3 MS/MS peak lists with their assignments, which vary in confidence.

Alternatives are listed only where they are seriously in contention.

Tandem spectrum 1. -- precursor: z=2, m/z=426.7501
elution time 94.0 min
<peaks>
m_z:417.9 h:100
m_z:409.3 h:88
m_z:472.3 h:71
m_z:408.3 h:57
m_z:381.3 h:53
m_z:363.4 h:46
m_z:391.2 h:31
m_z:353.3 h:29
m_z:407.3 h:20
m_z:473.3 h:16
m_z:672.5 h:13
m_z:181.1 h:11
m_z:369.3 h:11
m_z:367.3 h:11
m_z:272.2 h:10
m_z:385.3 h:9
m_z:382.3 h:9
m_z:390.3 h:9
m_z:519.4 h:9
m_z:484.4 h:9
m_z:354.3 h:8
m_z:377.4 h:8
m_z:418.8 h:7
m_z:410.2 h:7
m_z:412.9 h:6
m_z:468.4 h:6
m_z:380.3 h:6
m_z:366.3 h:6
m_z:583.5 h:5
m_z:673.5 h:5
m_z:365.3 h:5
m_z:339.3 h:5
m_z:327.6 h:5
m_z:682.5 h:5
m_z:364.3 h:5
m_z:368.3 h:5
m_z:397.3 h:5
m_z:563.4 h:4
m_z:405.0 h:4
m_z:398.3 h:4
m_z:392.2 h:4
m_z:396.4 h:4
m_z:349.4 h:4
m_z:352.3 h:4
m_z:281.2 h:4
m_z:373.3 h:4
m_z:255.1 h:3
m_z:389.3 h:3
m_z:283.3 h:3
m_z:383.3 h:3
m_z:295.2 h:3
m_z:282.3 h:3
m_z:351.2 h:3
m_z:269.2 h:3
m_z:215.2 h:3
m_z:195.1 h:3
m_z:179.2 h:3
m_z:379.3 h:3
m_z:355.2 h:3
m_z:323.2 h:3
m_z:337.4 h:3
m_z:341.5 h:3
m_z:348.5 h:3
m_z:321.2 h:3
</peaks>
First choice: DRLVPGPV
Probability: 60%
Could also be: something else (40%)
Peak labels:
m/z 215.2: y2
m/z 369.3: y4
m/z 468.4: y5
m/z 385.3: b3
m/z 484.4: b4
m/z 255.1: b2-NH3
m/z 367.3: b3-H2O
m/z 272.2: b2 or y3
m/z 417.9: parent-H2O^2+

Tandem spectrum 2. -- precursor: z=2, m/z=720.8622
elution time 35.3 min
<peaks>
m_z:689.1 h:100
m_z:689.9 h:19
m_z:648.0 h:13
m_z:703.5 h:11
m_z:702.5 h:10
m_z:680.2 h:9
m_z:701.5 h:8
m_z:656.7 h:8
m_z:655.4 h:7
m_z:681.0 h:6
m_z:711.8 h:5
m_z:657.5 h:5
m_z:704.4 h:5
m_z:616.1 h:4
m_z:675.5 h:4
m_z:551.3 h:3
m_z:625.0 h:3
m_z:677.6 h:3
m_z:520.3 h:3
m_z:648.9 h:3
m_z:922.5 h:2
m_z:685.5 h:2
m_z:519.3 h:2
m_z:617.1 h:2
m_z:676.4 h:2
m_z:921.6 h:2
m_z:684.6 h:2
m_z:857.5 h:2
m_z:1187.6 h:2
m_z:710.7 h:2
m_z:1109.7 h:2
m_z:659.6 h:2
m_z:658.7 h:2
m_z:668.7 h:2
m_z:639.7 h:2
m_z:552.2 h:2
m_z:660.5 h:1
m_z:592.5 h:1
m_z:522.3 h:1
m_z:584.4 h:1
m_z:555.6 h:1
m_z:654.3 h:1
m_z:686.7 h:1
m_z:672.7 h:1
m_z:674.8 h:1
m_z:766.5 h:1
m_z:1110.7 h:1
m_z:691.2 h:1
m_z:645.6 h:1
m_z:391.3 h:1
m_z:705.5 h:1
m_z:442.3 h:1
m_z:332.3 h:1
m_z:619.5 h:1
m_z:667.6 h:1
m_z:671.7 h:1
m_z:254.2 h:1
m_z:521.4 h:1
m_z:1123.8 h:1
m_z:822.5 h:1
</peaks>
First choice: PRHQGVM(ox)VGMGQK
Probability: 90%
Could also be: nothing close
Precursor error: -1.9 ppm; Share of listed intensity explained: 11%; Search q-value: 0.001
Peak labels:
m/z 520.3: y5
m/z 922.5: y9
m/z 519.3: b4
m/z 675.5: b6
m/z 648.0: b12^2+
m/z 711.8: parent-H2O^2+
m/z 521.4: y5 M+1
m/z 676.4: b6 M+1

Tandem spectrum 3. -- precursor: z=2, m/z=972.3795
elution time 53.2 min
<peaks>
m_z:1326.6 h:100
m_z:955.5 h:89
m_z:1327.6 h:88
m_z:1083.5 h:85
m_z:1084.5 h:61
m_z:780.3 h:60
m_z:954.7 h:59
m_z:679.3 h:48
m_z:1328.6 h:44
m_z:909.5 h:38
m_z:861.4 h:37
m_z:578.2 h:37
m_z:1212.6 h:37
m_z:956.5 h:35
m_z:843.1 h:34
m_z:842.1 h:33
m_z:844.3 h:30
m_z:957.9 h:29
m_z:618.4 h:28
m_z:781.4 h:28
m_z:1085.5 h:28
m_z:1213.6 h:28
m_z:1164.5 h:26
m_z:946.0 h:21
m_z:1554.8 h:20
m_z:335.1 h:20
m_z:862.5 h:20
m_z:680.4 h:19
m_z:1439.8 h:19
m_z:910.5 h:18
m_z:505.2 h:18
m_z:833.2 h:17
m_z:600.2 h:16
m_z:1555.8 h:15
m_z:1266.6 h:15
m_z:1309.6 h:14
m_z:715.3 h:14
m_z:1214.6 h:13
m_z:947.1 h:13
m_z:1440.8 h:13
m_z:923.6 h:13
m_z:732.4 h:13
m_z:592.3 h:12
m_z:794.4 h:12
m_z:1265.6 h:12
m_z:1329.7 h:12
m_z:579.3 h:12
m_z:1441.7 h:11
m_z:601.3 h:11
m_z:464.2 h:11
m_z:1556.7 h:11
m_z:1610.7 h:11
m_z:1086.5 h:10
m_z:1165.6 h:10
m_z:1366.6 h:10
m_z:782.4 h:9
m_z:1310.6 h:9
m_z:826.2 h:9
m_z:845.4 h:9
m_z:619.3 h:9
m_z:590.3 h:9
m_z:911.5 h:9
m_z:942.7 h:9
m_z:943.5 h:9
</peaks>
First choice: TC(cam)QDINEC(pam)ETTNEC(cam)R
Probability: 90%
Could also be: nothing close
Precursor error: -0.6 ppm; Share of listed intensity explained: 63%; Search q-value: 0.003; Source protein: EGF-containing fibulin-like extracellular matrix protein 1 (EFEMP1, Q12805); Location: 331-345; Organism: Homo sapiens
Peak labels:
m/z 335.1: y2
m/z 464.2: y3
m/z 578.2: y4
m/z 679.3: y5
m/z 780.3: y6
m/z 909.5: y7
m/z 1083.5: y8
m/z 1212.6: y9
m/z 1326.6: y10
m/z 1439.8: y11
m/z 1554.8: y12
m/z 842.1: y13^2+
m/z 505.2: b4
m/z 618.4: b5
m/z 732.4: b6
m/z 861.4: b7
m/z 1164.5: b9
m/z 1265.6: b10
m/z 1366.6: b11
m/z 600.2: b5-H2O
m/z 715.3: b6-NH3
m/z 590.3: a5
m/z 579.3: y4 M+1
m/z 619.3: b5 M+1
m/z 680.4: y5 M+1
m/z 781.4: y6 M+1
m/z 862.5: b7 M+1
m/z 910.5: y7 M+1
m/z 1084.5: y8 M+1
m/z 1165.6: b9 M+1
m/z 1213.6: y9 M+1
m/z 1327.6: y10 M+1
m/z 1440.8: y11 M+1
m/z 1555.8: y12 M+1

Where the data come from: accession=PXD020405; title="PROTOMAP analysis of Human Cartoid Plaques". Source species: Homo sapiens. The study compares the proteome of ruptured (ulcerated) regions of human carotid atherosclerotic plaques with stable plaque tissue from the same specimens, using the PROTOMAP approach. The proteins had been digested by trypsin. Fragmentation used: CID. Expect fragment mass errors of up to 0.5 m/z.